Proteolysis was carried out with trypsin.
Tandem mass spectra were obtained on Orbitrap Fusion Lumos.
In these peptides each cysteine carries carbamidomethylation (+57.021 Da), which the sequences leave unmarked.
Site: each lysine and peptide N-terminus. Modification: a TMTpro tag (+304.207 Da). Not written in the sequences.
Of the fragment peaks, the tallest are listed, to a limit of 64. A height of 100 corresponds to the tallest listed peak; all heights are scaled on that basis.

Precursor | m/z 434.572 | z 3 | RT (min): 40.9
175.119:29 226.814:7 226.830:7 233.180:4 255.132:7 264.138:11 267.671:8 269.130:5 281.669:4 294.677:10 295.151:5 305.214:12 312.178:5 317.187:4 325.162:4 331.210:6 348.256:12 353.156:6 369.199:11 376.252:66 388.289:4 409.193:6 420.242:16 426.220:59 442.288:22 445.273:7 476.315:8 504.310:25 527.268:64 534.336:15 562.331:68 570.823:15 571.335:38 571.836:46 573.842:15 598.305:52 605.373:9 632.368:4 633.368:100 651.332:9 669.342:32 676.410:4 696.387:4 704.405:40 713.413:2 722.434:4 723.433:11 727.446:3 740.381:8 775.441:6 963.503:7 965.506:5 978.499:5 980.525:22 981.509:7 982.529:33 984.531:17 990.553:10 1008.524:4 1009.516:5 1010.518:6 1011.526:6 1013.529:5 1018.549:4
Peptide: AWAAATGGHR
ID confidence: secure, 99%
Modifications: only the fixed ones | Molecular formula: C51[13C]7H89N17[15N]2O15 | Calculated monoisotopic mass: 1300.6961 Da | Stretches of unproven order: none
Interpreted peaks: {"y1": 175.119, "y5-H2O++": 255.132, "y5++": 264.138, "y2-NH3": 295.151, "whole tag": 305.214, "y2": 312.178, "a1": 348.256, "internal-TGGH": 353.156, "y3": 369.199, "b1": 376.252, "y4-NH3": 409.193, "y4": 426.220, "y5": 527.268, "a2": 534.336, "b2": 562.331, "y6": 598.305, "a3": 605.373, "b3": 633.368, "y7-H2O": 651.332, "y7": 669.342, "a4": 676.410, "b4": 704.405, "y8": 740.381, "b5": 775.441}